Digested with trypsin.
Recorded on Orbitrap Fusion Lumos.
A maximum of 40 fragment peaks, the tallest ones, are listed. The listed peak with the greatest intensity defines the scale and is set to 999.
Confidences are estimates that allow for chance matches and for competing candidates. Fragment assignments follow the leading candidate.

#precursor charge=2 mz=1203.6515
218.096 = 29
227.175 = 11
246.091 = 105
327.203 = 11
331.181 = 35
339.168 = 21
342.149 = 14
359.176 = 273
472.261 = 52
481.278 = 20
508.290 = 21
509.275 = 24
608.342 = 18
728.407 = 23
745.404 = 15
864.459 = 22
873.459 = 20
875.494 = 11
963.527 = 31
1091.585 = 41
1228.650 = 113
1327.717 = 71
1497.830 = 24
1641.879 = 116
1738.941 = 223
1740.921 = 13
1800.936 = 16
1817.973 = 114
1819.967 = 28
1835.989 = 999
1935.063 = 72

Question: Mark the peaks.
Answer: 218.096 = a2, 227.175 = int LI, 246.091 = b2, 327.203 = int VNL, 331.181 = a3, 339.168 = int PPGS, 342.149 = b3-17, 359.176 = b3, 472.261 = b4, 508.290 = y4, 509.275 = int PPGSGI, 864.459 = y7, 963.527 = y8, 1091.585 = y9, 1228.650 = y10, 1327.717 = y11, 1497.830 = y13, 1641.879 = y15, 1738.941 = y16, 1817.973 = y17-18, 1835.989 = y17, 1935.063 = y18

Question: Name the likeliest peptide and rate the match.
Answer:
1. NMLIVPPGSGIVHQVNLEYLGR	very strong, 99%

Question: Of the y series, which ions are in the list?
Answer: y4, y7, y8, y9, y10, y11, y13, y15, y16, y17 and y18.